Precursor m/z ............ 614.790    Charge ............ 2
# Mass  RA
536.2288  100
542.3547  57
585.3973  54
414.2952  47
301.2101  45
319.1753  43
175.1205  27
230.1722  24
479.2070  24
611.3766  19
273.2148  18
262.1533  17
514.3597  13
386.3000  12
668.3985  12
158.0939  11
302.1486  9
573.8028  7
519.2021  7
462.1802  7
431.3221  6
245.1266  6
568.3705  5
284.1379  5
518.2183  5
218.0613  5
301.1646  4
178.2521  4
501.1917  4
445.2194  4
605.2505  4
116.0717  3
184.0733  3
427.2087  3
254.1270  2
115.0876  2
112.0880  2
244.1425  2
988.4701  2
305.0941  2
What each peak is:
- 175.12: y(1)
- 262.15: y(2)
- 319.18: y(3)
- 479.21: y(4)
- 536.23: y(5)
- 301.21: b(1)
- 414.30: b(2)
- 542.35: b(3)
- 158.09: y(1)-NH3
- 244.14: y(2)-H2O
- 245.13: y(2)-NH3
- 301.16: y(3)-H2O
- 302.15: y(3)-NH3
- 462.18: y(4)-NH3
- 518.22: y(5)-H2O
- 519.20: y(5)-NH3
- 273.21: a(1)
- 386.30: a(2)
- 514.36: a(3)
- 218.06: GC(cam) internal
- 305.09: C(cam)GS internal
- 112.09: immonium R-NH3
- 230.17: tag ion
Putative peptide: (tmt)-ALQC(triox)GC(cam)GSR
Confidence: fairly high, 90%
Modified residues: a TMT 6/10/11-plex tag on the N-terminus, trioxidation on C4 and carbamidomethylation on C6; Theoretical neutral mass: 1227.5539 Da; Bond coverage: 8 of 8; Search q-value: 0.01; Protein match: Elongation factor Tu (tuf, B8G1W4); Species: Desulfitobacterium hafniense; Residues the ladder does not order: none

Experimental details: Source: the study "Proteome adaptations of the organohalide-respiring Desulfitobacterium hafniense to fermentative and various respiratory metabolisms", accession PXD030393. Source species: Desulfitobacterium hafniense DCB-2. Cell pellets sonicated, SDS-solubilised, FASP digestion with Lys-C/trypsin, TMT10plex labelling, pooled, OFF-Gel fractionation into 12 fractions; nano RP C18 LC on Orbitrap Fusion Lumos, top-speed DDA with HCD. The sample: strain: DCB-2; material: cells; extract: OFF-Gel peptide fraction; fraction: 05. Proteins were cut into peptides with trypsin. Mass spectrometer: Orbitrap Fusion Lumos. Fragmentation method: HCD.